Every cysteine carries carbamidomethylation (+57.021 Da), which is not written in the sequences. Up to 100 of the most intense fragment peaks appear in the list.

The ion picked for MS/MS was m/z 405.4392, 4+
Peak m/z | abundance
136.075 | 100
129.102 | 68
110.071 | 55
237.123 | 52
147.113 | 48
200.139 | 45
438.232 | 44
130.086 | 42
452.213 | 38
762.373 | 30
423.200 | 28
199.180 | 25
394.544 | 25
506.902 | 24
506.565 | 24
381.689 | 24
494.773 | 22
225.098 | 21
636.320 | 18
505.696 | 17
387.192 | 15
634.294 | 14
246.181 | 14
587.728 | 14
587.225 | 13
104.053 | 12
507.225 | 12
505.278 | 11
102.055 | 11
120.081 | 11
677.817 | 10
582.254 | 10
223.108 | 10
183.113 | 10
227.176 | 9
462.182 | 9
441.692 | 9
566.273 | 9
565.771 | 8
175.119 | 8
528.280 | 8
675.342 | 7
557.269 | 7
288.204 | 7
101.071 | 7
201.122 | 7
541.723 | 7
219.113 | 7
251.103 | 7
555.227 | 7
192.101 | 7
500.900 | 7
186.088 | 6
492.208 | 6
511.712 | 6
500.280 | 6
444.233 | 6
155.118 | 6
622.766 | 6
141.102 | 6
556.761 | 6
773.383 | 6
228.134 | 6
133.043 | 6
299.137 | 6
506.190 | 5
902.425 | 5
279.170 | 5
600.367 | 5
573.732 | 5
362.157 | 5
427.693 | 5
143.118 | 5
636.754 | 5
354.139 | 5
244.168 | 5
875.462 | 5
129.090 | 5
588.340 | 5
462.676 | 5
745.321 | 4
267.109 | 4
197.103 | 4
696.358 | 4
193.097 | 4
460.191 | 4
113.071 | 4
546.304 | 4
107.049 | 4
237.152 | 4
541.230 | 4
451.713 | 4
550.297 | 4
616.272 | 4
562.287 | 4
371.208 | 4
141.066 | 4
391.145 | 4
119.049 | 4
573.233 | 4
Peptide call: TYSHEVEHMCVVK (confidence 99%)
Modified residues: only the fixed ones | Elemental formula: C69H107N19O22S2 | Intensity explained: 54% | Bond coverage: 10 of 12 | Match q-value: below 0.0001
Peak annotations:
immonium E: 102.055
immonium M: 104.053
immonium H: 110.071
y_1-H2O: 129.102
y_1-NH3: 130.086
immonium C(cam): 133.043
immonium Y: 136.075
y_1: 147.113
int. SH-CO: 197.103
int. YS-CO: 223.108
int. SH: 225.098
a_2: 237.123
y_2: 246.181
int. YS: 251.103
int. HE: 267.109
int. SHE: 354.139
y_6++: 387.192
int. MCV: 391.145
y_10+++: 423.200
y_7++: 451.713
y_11+++: 452.213
b_8++: 492.208
y_4: 505.278
y_12+++: 506.565
y_12+++ isotope: 506.902
y_9-H2O++: 556.761
y_9++: 565.771
y_9++ isotope: 566.273
y_10++: 634.294
y_5: 636.320
y_11++: 677.817
y_6: 773.383
y_7: 902.425

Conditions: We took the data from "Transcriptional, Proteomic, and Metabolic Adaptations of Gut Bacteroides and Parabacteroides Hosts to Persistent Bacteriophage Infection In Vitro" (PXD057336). The proteins underwent trypsin digestion. Recorded with HCD fragmentation (instrument: Orbitrap Exploris 480).